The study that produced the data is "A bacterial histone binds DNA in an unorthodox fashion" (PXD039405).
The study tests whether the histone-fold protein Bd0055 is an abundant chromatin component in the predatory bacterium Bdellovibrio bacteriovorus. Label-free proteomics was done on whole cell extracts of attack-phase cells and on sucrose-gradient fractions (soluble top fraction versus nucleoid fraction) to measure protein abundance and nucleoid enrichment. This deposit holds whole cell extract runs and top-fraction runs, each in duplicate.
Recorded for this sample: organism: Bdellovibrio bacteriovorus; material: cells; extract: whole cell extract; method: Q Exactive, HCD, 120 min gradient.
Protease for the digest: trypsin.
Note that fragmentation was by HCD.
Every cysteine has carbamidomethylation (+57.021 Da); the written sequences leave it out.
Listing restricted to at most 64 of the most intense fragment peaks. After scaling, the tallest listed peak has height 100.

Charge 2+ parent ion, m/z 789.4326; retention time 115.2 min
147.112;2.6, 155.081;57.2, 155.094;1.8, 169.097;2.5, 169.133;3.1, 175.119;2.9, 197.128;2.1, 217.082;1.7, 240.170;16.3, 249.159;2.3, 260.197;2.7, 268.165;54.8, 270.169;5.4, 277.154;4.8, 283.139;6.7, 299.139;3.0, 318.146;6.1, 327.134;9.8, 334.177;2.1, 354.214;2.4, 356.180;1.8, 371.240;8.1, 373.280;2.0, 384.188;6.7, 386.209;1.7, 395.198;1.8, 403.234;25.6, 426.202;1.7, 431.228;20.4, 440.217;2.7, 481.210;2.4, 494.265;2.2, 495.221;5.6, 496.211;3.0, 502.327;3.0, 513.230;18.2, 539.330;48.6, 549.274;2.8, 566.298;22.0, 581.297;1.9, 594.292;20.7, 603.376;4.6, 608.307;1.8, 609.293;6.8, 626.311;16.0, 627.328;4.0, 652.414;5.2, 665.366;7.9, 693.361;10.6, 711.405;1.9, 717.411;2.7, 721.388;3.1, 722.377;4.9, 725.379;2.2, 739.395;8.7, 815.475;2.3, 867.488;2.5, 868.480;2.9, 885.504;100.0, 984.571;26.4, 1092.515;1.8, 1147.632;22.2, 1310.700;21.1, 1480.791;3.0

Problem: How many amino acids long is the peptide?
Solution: Residues: 14.

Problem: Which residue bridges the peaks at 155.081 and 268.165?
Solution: Taking the difference yields 113.084, in agreement with leucine or isoleucine (L/I), residue mass 113.084.

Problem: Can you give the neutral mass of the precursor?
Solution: Take the m/z, subtract 1.00728, multiply what remains by 2, and you get 1576.851 Da.

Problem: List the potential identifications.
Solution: PGIYYVPANTELLK
Estimated probability: 99%

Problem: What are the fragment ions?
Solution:
- 147.112: y1
- 260.197: y2
- 373.280: y3
- 502.327: y4
- 603.376: y5
- 717.411: y6
- 885.504: y8
- 984.571: y9
- 1147.632: y10
- 1310.700: y11
- 1480.791: y13
- 155.081: b2
- 268.165: b3
- 431.228: b4
- 594.292: b5
- 693.361: b6
- 867.488: y8-H2O
- 868.480: y8-NH3
- 240.170: a3
- 403.234: a4
- 566.298: a5
- 665.366: a6
- 169.097: internal-PA
- 169.133: internal-VP-CO
- 197.128: internal-VP
- 249.159: internal-IY-CO
- 277.154: internal-IY
- 283.139: internal-PAN
- 299.139: internal-YY-CO
- 327.134: internal-YY
- 334.177: internal-GIY
- 384.188: internal-PANT
- 426.202: internal-YYV
- 440.217: internal-IYY
- 513.230: internal-PANTE
- 626.311: internal-PANTEL

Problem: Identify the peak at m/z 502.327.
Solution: The ion y4 accounts for m/z 502.327: the last 4 residues (ELLK), charge 1+.

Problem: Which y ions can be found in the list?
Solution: y1, y2, y3, y4, y5, y6, y8, y9, y10, y11 and y13.